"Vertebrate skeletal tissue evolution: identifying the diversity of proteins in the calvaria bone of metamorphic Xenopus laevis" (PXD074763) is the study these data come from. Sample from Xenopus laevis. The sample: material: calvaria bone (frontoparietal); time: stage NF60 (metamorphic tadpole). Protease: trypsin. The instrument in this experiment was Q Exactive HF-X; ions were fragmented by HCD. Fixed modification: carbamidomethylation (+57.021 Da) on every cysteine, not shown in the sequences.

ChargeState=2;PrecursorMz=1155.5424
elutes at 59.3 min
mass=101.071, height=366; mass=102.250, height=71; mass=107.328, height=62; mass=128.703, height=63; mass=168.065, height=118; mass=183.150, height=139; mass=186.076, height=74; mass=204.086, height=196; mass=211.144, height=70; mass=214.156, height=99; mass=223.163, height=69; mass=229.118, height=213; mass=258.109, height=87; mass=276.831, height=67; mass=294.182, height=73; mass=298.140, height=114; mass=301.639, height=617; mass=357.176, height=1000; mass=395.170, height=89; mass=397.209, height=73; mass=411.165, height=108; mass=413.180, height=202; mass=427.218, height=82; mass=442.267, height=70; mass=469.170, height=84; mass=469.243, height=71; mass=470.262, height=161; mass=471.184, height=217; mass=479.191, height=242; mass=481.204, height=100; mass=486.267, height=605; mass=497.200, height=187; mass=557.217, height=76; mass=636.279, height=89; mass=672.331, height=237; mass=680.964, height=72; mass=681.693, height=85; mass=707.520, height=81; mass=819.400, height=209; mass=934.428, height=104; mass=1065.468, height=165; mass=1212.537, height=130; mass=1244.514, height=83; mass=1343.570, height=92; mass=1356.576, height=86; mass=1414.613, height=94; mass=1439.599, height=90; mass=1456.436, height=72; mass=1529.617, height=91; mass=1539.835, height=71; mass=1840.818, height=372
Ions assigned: {"y4": 486.267, "y6 +GE": 672.331, "y7 +F": 819.400, "y8 +D": 934.428, "y9 +M": 1065.468, "y10 +F": 1212.537, "y11 +M": 1343.570, "y12 +A": 1414.613, "y16": 1840.818, "b2 +VE": 229.118, "b3 +Q": 357.176, "b4 +L": 470.262, "y4-NH3": 469.243, "a4": 442.267, "int. LP-CO": 183.150, "int. LP": 211.144, "int. EQ": 258.109, "int. PLTD": 427.218, "imm(Q)": 101.071}
Top candidate: VEQLPLTDAMFMDFGEPNQK
Conf.: near certain
Elemental formula: C102H156N24O33S2
Calculated mass: 2309.0708 Da
Precursor error: -0.2 ppm
Order not fixed by the main ion series: V1-E2, P5-D8, G15-E16, P17-K20